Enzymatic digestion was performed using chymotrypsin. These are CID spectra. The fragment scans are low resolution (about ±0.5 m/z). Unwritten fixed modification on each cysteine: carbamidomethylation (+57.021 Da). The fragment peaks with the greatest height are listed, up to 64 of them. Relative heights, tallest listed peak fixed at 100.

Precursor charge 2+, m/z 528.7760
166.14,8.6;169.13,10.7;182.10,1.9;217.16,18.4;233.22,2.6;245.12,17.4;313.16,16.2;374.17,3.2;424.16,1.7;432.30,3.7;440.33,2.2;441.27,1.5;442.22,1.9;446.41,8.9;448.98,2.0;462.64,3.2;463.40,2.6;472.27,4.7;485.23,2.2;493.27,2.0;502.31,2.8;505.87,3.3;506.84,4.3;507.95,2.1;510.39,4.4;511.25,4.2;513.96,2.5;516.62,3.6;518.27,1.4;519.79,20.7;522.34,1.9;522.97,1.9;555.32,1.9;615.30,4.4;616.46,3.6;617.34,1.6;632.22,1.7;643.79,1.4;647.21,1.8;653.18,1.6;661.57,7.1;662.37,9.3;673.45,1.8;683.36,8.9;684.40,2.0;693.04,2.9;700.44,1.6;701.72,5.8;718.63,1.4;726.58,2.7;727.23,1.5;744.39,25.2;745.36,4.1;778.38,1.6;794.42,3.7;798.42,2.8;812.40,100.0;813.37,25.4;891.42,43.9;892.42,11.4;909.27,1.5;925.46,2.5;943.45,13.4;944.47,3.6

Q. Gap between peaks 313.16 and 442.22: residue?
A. The match is glutamate (E): gap 129.06, residue mass 129.04.

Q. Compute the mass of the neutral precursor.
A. First m/z − 1.00728, then × 2: 1055.537 Da.

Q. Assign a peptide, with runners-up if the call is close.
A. IMEKLEFF, secure, 99%

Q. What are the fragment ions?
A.
y1	166.14
a2	217.16
b2	245.12
y2	313.16
b3	374.17
y3	442.22
b7++	446.41
y7++	472.27
b4-NH3	485.23
b4	502.31
parent-H2O++	519.79
b5	615.30
y5	683.36
y5 13C	684.40
b6	744.39
b6 13C	745.36
y6-H2O	794.42
y6	812.40
y6 13C	813.37
b7	891.42
b7 13C	892.42
y7-H2O	925.46
y7	943.45
y7 13C	944.47

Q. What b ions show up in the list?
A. b2, b3, b4, b5, b6 and b7.

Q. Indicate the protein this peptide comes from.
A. Plasma protease C1 inhibitor (SERPING1, P05155), residues 412 to 419.